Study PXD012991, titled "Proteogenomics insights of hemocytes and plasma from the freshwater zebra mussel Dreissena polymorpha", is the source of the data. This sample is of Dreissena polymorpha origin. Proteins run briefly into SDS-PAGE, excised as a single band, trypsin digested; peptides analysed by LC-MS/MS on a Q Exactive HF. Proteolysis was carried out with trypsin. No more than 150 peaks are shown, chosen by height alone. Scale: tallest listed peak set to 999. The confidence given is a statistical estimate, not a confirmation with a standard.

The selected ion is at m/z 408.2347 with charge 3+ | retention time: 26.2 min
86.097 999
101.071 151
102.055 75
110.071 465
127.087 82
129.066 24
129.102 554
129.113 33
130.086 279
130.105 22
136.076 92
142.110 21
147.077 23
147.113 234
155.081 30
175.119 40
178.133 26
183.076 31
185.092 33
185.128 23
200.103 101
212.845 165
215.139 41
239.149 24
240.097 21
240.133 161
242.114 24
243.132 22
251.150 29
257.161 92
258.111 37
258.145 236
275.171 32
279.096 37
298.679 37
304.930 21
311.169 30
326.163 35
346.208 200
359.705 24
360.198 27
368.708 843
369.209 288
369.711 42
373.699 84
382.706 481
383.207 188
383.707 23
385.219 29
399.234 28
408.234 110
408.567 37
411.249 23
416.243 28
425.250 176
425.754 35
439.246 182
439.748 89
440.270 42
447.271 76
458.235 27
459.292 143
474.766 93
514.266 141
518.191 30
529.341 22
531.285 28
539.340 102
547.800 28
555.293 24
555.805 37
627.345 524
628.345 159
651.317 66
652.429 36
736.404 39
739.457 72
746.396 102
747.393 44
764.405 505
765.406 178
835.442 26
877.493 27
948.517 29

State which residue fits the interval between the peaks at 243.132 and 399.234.
The observed gap, 156.102, agrees with the residue mass of arginine (R), 156.101.

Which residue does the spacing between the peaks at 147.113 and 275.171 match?
A residue mass of 128.059, that of glutamine (Q), matches the observed gap of 128.058.

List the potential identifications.
LERLDHLAQK, 0.99

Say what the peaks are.
imm. L/I at 86.097; y1-H2O at 129.102; b5 at 627.345; b6 at 764.405; b6++ at 382.706; imm. H at 110.071; y1-NH3 at 130.086; y2-NH3 at 258.145; y1 at 147.113; y3 at 346.208; b6++ isotope at 383.207; b7++ at 439.246; b6 isotope at 765.406; b5 isotope at 628.345; imm. Q at 101.071; y4 at 459.292; precursor+++ at 408.234; b6-H2O at 746.396; AQ internal at 200.103; b8++ at 474.766; y2-H2O at 257.161; b7++ isotope at 439.748; b6-H2O++ at 373.699; imm. E at 102.055; b6-H2O isotope at 747.393; a2 at 215.139; a6 at 736.404; y5++ at 298.679; precursor+++ isotope at 408.567; imm. R at 129.113; y2 at 275.171; RLD internal at 385.219; HL internal at 251.150; b8 at 948.517; b3 at 399.234; b7 at 877.493; b6++ 2nd isotope at 383.707; LA internal at 185.128; y1-H2O isotope at 130.105; b2 at 243.132

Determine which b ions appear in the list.
b2, b3, b5, b6, b7 and b8.

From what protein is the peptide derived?
F-actin cross-linking protein (DPMN_090261, A0A9D4KXE1), residues 388 to 397.

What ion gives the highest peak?
That peak, m/z 86.097, is imm. L/I: the immonium ion of leucine or isoleucine.

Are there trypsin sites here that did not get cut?
1 in total, after R3.